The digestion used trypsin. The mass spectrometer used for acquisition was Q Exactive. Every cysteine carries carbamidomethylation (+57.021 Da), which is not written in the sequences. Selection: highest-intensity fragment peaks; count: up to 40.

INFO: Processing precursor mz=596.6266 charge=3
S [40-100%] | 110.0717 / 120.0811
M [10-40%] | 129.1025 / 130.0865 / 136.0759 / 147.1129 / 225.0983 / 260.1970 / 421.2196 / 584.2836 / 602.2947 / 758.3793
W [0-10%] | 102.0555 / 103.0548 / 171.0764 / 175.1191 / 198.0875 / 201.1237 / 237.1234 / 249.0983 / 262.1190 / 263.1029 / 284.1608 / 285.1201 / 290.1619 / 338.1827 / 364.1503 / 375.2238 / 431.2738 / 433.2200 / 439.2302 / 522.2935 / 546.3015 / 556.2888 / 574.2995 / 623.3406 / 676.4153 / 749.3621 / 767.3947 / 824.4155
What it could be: {"HSLTYFNTGGSTFDIK": "very high, 99%"}
Modified residues: none; Formula: C81H118N20O26; Monoisotopic mass: 1786.8526 Da; Matched intensity: 82%; Bonds covered: 12 of 15; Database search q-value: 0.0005; Residues whose order the peaks leave open: H1-S2, N7-T8, G10-S11
Labelled peaks: {"immonium H": 110.0717, "immonium F": 120.0811, "y1-H2O": 129.1025, "y1-NH3": 130.0865, "immonium Y": 136.0759, "y1": 147.1129, "int SL": 201.1237, "b2": 225.0983, "y2": 260.1970, "int FN": 262.1190, "int FD": 263.1029, "b3": 338.1827, "int TFD": 364.1503, "y3": 375.2238, "b4-H2O": 421.2196, "b4": 439.2302, "y4": 522.2935, "a5": 574.2995, "b5-H2O": 584.2836, "b5": 602.2947, "y5": 623.3406, "b6": 749.3621, "y7": 767.3947, "y8": 824.4155}